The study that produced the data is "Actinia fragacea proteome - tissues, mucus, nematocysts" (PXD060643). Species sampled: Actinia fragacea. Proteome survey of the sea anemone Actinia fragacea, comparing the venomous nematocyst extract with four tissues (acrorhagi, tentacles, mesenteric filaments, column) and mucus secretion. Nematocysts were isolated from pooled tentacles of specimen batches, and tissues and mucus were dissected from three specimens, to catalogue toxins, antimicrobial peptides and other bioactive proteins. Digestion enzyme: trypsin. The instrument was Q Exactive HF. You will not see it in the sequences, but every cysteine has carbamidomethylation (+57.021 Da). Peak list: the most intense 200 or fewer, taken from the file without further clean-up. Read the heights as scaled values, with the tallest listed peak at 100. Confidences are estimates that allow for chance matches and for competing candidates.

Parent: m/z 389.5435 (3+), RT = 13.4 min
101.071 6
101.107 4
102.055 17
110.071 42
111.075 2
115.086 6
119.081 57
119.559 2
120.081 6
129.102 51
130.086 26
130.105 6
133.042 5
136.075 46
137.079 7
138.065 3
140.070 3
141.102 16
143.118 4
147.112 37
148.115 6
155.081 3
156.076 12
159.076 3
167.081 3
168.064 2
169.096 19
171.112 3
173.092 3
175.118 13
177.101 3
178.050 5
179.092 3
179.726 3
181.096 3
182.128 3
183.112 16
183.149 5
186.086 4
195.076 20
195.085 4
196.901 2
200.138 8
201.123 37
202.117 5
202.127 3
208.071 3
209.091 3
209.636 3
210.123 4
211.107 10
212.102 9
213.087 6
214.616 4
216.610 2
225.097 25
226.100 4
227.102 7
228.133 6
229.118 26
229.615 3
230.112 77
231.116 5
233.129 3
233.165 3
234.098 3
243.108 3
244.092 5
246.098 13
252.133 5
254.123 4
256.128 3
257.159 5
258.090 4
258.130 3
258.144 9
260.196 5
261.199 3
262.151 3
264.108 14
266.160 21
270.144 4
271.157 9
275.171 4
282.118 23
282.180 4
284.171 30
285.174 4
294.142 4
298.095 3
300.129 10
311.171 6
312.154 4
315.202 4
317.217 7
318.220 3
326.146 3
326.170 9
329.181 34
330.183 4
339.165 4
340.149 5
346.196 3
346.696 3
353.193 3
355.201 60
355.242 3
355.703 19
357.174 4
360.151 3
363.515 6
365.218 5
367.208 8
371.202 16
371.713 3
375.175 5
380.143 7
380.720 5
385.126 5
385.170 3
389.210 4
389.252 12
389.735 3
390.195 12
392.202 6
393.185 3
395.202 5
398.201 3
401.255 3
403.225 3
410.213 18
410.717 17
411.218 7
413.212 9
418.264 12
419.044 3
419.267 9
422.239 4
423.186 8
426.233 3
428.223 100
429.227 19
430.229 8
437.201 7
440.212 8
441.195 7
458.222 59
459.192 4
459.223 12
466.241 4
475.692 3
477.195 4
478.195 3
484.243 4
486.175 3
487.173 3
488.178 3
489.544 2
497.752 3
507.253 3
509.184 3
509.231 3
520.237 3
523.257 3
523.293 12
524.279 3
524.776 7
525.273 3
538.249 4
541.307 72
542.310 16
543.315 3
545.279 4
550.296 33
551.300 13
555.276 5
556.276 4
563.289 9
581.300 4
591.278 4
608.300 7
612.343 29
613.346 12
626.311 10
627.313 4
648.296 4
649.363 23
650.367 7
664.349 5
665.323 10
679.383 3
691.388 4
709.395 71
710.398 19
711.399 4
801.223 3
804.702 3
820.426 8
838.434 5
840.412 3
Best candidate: TQVEPALGSHK [almost certain, 98%]
Mods: none; Monoisotopic mass: 1165.6091 Da; Precursor mass error: -0.4 ppm; Matched intensity: 65%; Cleavages seen: 9 of 10; Protein match: Vitelline membrane outer layer protein 1 homolog (LOC116292777, A0A6P8HLZ2); Location: 136-146; Residues whose order the peaks leave open: T1-Q2
What each peak is: [(101.071, "immonium Q"), (101.107, "immonium K"), (102.055, "immonium E"), (110.071, "immonium H"), (111.075, "immonium H 13C"), (129.102, "y1-H2O"), (130.086, "y1-NH3"), (130.105, "y1-H2O 13C"), (141.102, "int. PA-CO"), (143.118, "int. LG-CO"), (147.112, "y1"), (148.115, "y1 13C"), (169.096, "int. PA"), (171.112, "int. LG"), (177.101, "y3-H2O^2"), (200.138, "int. QV-CO"), (201.123, "int. VE-CO"), (202.117, "a2"), (202.127, "int. VE-CO 13C"), (209.091, "int. EP-H2O"), (211.107, "int. VE-H2O"), (212.102, "b2-H2O"), (213.087, "b2-NH3"), (214.616, "y4^2"), (225.097, "int. SH"), (226.100, "int. SH 13C"), (227.102, "int. EP"), (228.133, "int. QV"), (229.118, "int. VE"), (230.112, "b2"), (231.116, "b2 13C"), (258.144, "int. LGS"), (262.151, "y5-H2O^2"), (264.108, "int. GSH-H2O"), (266.160, "y2-H2O"), (271.157, "y5^2"), (282.118, "int. GSH"), (282.180, "int. PAL"), (284.171, "y2"), (285.174, "y2 13C"), (311.171, "b3-H2O"), (312.154, "b3-NH3"), (326.170, "int. VEP"), (329.181, "b3"), (330.183, "b3 13C"), (339.165, "int. QVE-H2O"), (346.196, "y7-H2O^2"), (353.193, "y3-H2O"), (355.201, "y7^2"), (355.703, "y7^2 13C"), (357.174, "int. QVE"), (371.202, "y3"), (395.202, "int. LGSH"), (410.213, "y4-H2O"), (411.218, "y4-H2O 13C"), (426.233, "int. PALGS"), (428.223, "y4"), (429.227, "y4 13C"), (430.229, "a4"), (440.212, "b4-H2O"), (441.195, "b4-NH3"), (458.222, "b4"), (459.223, "b4 13C"), (523.293, "y5-H2O"), (524.279, "y5-NH3"), (524.776, "y10-NH3^2"), (525.273, "y10-NH3^2 13C"), (538.249, "b5-NH3"), (541.307, "y5"), (542.310, "y5 13C"), (543.315, "y5 13C2"), (555.276, "b5"), (556.276, "b5 13C"), (563.289, "int. PALGSH"), (608.300, "b6-H2O"), (612.343, "y6"), (613.346, "y6 13C"), (626.311, "b6"), (627.313, "b6 13C"), (691.388, "y7-H2O"), (709.395, "y7"), (710.398, "y7 13C"), (711.399, "y7 13C2"), (820.426, "y8-H2O"), (838.434, "y8")]